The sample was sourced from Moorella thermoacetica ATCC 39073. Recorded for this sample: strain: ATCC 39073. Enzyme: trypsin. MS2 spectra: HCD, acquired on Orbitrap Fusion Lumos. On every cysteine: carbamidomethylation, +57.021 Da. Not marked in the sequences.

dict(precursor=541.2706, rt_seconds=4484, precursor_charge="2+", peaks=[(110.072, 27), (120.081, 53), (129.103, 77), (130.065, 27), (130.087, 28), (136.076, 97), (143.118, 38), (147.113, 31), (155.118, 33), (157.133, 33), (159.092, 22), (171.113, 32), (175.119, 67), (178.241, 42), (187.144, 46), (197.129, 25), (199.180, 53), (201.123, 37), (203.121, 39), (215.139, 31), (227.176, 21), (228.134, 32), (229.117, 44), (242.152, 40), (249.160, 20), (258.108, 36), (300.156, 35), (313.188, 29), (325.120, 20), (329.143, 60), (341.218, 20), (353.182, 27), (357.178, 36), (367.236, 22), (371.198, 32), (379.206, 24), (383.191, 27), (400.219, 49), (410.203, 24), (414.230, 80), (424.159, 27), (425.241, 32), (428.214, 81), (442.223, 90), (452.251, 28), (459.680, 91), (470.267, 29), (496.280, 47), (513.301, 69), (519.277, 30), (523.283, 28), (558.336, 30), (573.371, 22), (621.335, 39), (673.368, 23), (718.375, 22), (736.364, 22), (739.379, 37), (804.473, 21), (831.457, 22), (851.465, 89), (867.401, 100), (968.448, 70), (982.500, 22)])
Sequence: ITMDLEGFR
Posterior probability: 0.99
Theoretical neutral mass: 1080.5274 Da
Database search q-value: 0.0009
Neutral mass: 1080.527 Da
Specificity: one end was not made by the enzyme
Residues whose order the peaks leave open: L5-E6, G7-F8
Labelled peaks:
120.081 Imm-F
175.119 y1
187.144 a2
197.129 b2-H2O
215.139 b2
379.206 y3
621.335 y5
736.364 y6
867.401 y7
968.448 y8